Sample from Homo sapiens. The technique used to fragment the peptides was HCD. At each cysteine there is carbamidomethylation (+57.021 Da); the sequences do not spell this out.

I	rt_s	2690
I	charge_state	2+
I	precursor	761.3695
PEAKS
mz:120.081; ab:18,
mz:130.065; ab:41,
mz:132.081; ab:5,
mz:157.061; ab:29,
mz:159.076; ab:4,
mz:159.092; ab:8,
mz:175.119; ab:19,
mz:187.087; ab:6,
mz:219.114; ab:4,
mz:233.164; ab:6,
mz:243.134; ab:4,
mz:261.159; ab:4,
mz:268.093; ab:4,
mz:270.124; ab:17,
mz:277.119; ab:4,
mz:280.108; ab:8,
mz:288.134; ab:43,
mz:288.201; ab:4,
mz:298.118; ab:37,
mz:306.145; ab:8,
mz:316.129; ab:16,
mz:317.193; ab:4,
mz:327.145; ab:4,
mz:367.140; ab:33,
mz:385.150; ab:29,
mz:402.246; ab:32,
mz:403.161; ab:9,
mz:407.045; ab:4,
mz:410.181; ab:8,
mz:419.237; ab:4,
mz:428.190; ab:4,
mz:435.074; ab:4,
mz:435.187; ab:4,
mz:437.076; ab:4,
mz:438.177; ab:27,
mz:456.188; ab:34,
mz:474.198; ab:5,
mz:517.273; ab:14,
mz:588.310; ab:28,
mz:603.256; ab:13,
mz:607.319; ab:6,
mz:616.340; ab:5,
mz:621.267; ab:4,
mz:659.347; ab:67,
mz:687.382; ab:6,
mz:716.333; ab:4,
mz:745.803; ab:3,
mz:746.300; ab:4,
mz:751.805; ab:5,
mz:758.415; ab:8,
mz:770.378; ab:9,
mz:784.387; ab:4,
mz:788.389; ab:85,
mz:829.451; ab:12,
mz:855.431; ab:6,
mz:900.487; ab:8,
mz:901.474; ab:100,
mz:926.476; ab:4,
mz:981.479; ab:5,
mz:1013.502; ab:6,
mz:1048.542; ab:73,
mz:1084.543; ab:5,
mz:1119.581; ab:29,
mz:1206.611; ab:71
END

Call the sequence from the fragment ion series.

The precursor, m/z 761.3695 with charge state 2+, has neutral mass 1520.724 Da.

Series: y; read from: C-terminus; start: water plus a proton (19.018):
y1 175.119: +156.101 = R
y2 288.201: +113.082 = L/I
y3 402.246: +114.045 = N
y4 517.273: +115.027 = D
y5 588.310: +71.037 = A
y6 659.347: +71.037 = A
y7 788.389: +129.042 = E
y8 901.474: +113.085 = L/I
y9 1048.542: +147.068 = F
y10 1119.581: +71.039 = A
y11 1206.611: +87.030 = S
Remainder from the last y ion to MH+: 315.12 = a gap consistent with E + W

b series from the N-terminal end, starting value H+ (1.007):
b2 316.129: +315.122 = a gap consistent with E + W
b3 403.161: +87.032 = S
b4 474.198: +71.037 = A
b5 621.267: +147.069 = F

So far the sequence reads <gap 315.122>SAFLEAADNLR, with masses in place of the unread parts. Each L may be isoleucine.

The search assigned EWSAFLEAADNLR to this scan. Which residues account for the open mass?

315.122: EW, 315.122 by calculation
Its calculated mass is 1520.726 Da, and the precursor gives 1520.724.

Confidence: very strong
Peak assignments: 901.474 -> y(8); 788.389 -> y(7); 1048.542 -> y(9); 1206.611 -> y(11); 659.347 -> y(6); 288.134 -> a(2); 298.118 -> b(2)-H2O; 456.188 -> b(4)-H2O; 402.246 -> y(3); 1119.581 -> y(10); 385.150 -> b(3)-H2O; 588.310 -> y(5); 175.119 -> y(1); 120.081 -> imm(F); 316.129 -> b(2); 517.273 -> y(4); 603.256 -> b(5)-H2O; 403.161 -> b(3); 770.378 -> y(7)-H2O; 306.145 -> int. SAF; 159.092 -> imm(W); 233.164 -> int. FL-CO; 474.198 -> b(4); 261.159 -> int. FL; 243.134 -> int. LE; 716.333 -> b(6)-H2O; 621.267 -> b(5); 219.114 -> int. AF; 159.076 -> int. SA; 288.201 -> y(2)